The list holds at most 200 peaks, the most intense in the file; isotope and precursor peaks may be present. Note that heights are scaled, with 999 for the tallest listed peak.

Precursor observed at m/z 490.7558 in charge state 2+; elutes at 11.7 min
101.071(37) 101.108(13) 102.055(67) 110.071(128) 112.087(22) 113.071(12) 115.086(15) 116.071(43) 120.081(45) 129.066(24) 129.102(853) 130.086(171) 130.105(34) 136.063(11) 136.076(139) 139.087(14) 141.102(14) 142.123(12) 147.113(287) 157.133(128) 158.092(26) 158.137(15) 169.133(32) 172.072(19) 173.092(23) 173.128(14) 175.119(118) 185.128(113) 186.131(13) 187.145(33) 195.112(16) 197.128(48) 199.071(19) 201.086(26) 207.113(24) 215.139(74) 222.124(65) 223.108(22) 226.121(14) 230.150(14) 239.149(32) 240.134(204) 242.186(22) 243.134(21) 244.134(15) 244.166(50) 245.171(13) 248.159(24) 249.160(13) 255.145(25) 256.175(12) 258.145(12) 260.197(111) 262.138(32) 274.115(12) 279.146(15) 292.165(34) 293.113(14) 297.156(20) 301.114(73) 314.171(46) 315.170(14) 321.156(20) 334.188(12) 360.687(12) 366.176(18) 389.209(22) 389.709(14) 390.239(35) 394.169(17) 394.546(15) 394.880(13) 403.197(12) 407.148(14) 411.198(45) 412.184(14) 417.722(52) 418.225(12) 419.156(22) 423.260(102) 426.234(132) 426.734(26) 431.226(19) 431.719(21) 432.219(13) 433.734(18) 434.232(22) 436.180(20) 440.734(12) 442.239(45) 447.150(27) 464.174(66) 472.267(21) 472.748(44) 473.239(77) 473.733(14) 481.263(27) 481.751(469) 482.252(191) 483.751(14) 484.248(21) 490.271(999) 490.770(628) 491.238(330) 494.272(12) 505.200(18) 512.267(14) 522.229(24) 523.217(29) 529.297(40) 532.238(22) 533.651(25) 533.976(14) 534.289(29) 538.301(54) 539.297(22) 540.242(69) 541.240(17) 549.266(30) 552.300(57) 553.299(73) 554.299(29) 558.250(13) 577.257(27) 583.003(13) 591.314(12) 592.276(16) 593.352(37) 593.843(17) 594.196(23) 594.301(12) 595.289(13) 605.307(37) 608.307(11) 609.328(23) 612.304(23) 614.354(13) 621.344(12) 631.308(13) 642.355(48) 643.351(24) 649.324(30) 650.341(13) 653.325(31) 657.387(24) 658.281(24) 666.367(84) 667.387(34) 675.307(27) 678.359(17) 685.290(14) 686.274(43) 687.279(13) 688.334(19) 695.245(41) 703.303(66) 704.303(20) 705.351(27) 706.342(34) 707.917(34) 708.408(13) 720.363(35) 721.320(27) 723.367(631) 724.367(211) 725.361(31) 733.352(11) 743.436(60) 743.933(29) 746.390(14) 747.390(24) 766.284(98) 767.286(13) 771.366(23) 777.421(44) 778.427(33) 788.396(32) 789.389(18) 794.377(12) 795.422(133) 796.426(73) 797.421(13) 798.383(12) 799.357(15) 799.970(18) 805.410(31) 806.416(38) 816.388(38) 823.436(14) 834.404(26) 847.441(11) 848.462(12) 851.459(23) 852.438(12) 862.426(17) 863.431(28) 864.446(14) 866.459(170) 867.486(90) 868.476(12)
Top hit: EKGNEYLK (confident)
Mods: none | Formula: C43H69N11O15 | Error: -0.4 ppm | Explained intensity: 40% | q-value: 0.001 | Source protein: Cycloartenol synthase-like protein (Amuc_0525, B2UNZ3) | Residues: 48-55 | Species: Akkermansia muciniphila | Precursor neutral mass: 979.497 Da | Termini: one end was not made by the enzyme | Stretches of unproven order: none
Peaks accounted for:
147.11	y1
260.20	y2
423.26	y3
552.30	y4
723.37	y6
851.46	y7
426.23	y7++
258.15	b2
315.17	b3
558.25	b5
721.32	b6
834.40	b7
129.10	y1-H2O
130.09	y1-NH3
242.19	y2-H2O
534.29	y4-H2O
649.32	y5-NH3
705.35	y6-H2O
706.34	y6-NH3
417.72	y7-NH3++
240.13	b2-H2O
297.16	b3-H2O
411.20	b4-H2O
412.18	b4-NH3
540.24	b5-H2O
703.30	b6-H2O
816.39	b7-H2O
102.06	a1
230.15	a2
481.75	precursor-H2O++
301.11	internal GNE
464.17	internal GNEY
101.11	imm. K
136.08	imm. Y
130.11	y1-H2O isotope
418.23	y7-NH3++ isotope
426.73	y7++ isotope
482.25	precursor-H2O++ isotope
704.30	b6-H2O isotope
724.37	y6 isotope

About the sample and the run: Material from Akkermansia muciniphila ATCC BAA-835 was analysed. Sample details: strain: MucT (ATCC BAA-835); material: cells; medium: basal medium; treatment: vehicle control; time: 21 h. The digest was prepared with trypsin. Instrument: Orbitrap Exploris 480 (fragmentation by HCD).